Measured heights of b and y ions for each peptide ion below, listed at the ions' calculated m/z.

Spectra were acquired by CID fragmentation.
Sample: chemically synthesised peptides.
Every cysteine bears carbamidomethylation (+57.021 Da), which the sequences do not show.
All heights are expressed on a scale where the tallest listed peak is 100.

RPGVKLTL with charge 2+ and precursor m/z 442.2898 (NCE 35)
132.102 3 y1
233.150 53 y2
254.161 15 b2
269.677 1 b5(2+)
311.183 17 b3
315.713 1 y6(2+)
326.219 26 b6(2+)
346.234 5 y3
364.239 3 y7(2+)
376.742 100 b7(2+)
410.251 58 b4
474.329 10 y4
538.346 61 b5
573.397 1 y5
630.419 3 y6
651.430 93 b6
727.471 14 y7
752.478 6 b7

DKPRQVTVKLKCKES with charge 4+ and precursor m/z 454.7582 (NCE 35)
166.433 2 b4(3+)
171.095 2 b3(2+)
182.097 1 y3(2+)
209.119 51 b5(3+)
235.092 5 y2
242.142 4 b6(3+)
244.129 17 b2
249.145 8 b4(2+)
255.471 2 y6(3+)
262.113 2 y4(2+)
298.169 2 y7(3+)
313.174 6 b5(2+)
326.160 12 y5(2+)
351.545 5 b9(3+)
363.187 17 y3
382.702 46 y6(2+)
389.240 16 b10(3+)
397.897 10 y10(3+)
413.233 23 b7(2+)
431.938 32 b11(3+)
440.583 15 y11(3+)
446.750 17 y7(2+)
492.617 17 y12(3+)
496.284 65 y8(2+)
497.283 9 b4
523.218 42 y4
527.980 100 b13(3+)
546.808 39 y9(2+)
567.666 92 y14(3+)
583.356 15 b10(2+)
625.342 5 b5
647.404 4 b11(2+)
651.313 28 y5
660.371 15 y11(2+)
724.410 4 b6
727.419 3 b12(2+)
738.422 1 y12(2+)
764.397 19 y6
786.948 1 y13(2+)
791.466 2 b13(2+)
825.458 2 b7
892.492 5 y7
924.526 7 b8
991.560 1 y8
1052.621 1 b9
1092.608 1 y9
1165.705 1 b10

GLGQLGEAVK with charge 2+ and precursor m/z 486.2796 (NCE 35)
147.113 14 y1
171.113 20 b2
228.134 5 b3
246.181 6 y2
252.145 1 y5(2+)
308.687 1 y6(2+)
317.218 10 y3
356.193 19 b4
372.716 8 y7(2+)
401.227 39 y8(2+)
446.261 12 y4
457.769 8 y9(2+)
469.277 97 b5
503.282 95 y5
526.298 5 b6
616.366 57 y6
655.341 8 b7
726.378 12 b8
744.425 10 y7
801.446 100 y8
825.446 65 b9
914.531 1 y9

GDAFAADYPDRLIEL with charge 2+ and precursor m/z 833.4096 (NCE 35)
244.093 1 b3
261.145 4 y2
374.229 2 y3
391.161 1 b4
462.198 4 b5
487.313 1 y4
509.782 1 y8(2+)
533.235 5 b6
567.295 1 y9(2+)
590.257 2 b11(2+)
643.414 3 y5
646.799 16 b12(2+)
648.262 7 b7
703.341 27 b13(2+)
747.385 1 y13(2+)
758.441 14 y6
767.862 100 b14(2+)
804.899 2 y14(2+)
811.326 22 b8
855.493 28 y7
908.378 1 b9
1018.557 13 y8
1023.405 1 b10
1133.584 12 y9
1179.506 4 b11
1204.621 10 y10
1275.658 7 y11
1292.591 13 b12
1405.675 57 b13
1422.726 1 y12
1534.717 1 b14